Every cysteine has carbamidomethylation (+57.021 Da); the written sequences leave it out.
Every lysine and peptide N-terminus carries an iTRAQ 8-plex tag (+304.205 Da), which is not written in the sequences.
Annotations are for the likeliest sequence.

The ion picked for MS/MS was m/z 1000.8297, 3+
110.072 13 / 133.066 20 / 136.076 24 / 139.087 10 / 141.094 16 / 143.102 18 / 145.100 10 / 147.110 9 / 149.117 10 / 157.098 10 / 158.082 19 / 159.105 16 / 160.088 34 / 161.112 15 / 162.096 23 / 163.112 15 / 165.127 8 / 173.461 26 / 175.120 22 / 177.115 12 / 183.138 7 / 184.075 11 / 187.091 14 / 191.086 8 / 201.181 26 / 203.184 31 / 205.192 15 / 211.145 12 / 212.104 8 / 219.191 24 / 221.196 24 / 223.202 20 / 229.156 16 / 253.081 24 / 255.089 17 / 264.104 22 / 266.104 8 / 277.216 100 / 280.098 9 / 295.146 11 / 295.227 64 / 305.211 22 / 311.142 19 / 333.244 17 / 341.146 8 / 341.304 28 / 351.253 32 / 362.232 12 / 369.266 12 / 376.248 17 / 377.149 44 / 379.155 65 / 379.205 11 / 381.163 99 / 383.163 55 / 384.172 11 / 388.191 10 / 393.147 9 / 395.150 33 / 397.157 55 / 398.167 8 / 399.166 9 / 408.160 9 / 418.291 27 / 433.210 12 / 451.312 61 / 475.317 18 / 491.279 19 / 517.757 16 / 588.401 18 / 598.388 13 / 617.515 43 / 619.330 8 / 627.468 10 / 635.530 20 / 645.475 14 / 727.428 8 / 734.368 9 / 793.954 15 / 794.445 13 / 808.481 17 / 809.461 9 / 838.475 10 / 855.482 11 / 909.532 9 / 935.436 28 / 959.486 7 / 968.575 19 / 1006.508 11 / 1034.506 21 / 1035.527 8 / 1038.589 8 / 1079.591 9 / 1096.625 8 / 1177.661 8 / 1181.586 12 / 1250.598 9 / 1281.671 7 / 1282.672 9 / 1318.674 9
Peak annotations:
| m/z | ion |
|---|---|
| 305.211 | intact tag |
| 376.248 | b1 |
| 451.312 | y1 |
| 491.279 | b2 |
| 598.388 | y2 |
| 619.330 | b4 |
| 727.428 | y3 |
| 734.368 | b5 |
| 838.475 | y4-NH3 |
| 855.482 | y4 |
| 935.436 | b7 |
| 968.575 | y5 |
| 1006.508 | a8 |
| 1034.506 | b8 |
| 1079.591 | y6-NH3 |
| 1096.625 | y6 |
| 1181.586 | b9 |
| 1250.598 | b10-H2O |
Interpretation: ADGAN(+0.98)SNVFSMFEQTQIQEFK
Certainty: 80%
Not ruled out: ADGANSN(+0.98)VFSMFEQTQIQEFK (confidence 10%)
Organism: Sus scrofa
Observed mass: 2999.467 Da

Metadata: Sample: Sus scrofa domesticus. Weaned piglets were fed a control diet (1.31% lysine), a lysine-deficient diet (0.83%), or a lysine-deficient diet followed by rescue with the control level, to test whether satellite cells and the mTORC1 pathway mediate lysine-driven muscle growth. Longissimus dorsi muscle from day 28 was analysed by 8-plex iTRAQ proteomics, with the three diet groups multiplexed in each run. Experimental condition: run type: fraction series; strain: Duroc x Landrace x Large White crossbred; material: longissimus dorsi skeletal muscle; multiplexed diets: control (1.31% lysine), lysine deficiency (0.83% lysine), lysine rescue, pooled reference; fraction: 14. Enzyme used for proteolysis: trypsin. Fragmentation was carried out by HCD, with Orbitrap Fusion as the instrument.